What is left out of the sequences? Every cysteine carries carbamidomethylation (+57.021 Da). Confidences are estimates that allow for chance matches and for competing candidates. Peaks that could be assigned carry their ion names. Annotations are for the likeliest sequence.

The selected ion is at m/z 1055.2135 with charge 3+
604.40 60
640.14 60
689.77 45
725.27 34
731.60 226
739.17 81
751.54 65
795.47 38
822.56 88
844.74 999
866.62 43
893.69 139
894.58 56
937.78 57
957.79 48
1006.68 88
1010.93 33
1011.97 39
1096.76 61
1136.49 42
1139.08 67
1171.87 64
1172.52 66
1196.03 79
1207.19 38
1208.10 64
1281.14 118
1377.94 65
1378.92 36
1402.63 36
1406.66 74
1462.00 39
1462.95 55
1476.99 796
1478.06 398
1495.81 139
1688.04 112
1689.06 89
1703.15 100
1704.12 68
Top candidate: no reliable match
Precursor neutral mass: 3162.619 Da

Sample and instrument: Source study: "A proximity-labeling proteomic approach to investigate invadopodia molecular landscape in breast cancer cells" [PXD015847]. The specimen is from Homo sapiens. The sample: strain: MDA-MB-231; material: cells; extract: avidin pulldown of biotinylated proteins. Digest: trypsin. Data acquired on LTQ Orbitrap Velos. The fragment scans are low resolution (about ±0.5 m/z).